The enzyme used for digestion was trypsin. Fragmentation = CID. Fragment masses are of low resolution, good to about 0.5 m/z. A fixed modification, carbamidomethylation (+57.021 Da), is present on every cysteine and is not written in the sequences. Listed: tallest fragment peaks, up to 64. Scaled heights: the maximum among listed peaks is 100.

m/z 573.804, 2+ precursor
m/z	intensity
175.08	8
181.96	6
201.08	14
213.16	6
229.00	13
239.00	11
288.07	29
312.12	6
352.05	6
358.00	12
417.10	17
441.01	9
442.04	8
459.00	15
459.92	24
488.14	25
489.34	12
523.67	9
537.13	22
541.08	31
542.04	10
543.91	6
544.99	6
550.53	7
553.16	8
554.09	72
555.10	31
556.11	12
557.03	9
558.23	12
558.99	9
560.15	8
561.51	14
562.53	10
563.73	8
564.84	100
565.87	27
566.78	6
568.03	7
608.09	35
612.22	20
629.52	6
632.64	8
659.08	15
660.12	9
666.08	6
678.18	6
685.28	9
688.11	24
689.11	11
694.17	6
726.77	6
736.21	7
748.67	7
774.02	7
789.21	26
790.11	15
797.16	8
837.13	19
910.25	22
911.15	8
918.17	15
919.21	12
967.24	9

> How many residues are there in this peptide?
Peptide length = 10 residues.

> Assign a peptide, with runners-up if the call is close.
* DLETISAELR (confident, 99%)

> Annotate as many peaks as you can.
175.08 y1 | 229.00 b2 | 288.07 y2 | 358.00 b3 | 417.10 y3 | 441.01 b4-H2O | 459.00 b4 | 488.14 y4 | 554.09 b5-H2O | 555.10 b5-H2O 13C | 564.84 parent-H2O++ | 659.08 b6 | 688.11 y6 | 689.11 y6 13C | 789.21 y7 | 790.11 y7 13C

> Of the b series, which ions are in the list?
b2, b3, b4 and b6.

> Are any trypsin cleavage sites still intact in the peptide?
It has none.